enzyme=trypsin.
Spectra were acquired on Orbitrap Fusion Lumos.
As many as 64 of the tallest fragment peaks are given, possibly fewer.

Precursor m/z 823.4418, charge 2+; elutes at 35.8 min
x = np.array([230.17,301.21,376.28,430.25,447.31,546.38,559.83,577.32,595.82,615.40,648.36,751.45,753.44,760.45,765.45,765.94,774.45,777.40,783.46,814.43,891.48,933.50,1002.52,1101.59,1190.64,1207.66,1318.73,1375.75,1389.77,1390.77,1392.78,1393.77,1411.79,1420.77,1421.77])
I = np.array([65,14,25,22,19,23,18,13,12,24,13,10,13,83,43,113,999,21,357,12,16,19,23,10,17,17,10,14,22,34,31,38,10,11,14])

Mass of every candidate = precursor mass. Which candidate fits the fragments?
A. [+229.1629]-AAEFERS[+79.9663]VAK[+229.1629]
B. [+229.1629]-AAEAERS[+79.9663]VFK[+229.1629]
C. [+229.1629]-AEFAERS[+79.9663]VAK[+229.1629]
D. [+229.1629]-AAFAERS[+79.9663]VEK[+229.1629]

C. b and y ion matches: 7 for A, 2 for B, 9 for C and 2 for D.

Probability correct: 99%
Explained peaks:
ion	m/z
intact tag	230.17
b1	301.21
y1	376.28
b2	430.25
y2	447.31
y3	546.38
y8-98^2	559.83
b3	577.32
y4-98	615.40
b4	648.36
parent-98^2	774.45
b5	777.40
parent-18^2	814.43
b6	933.50
b7-98	1002.52
b8-98	1101.59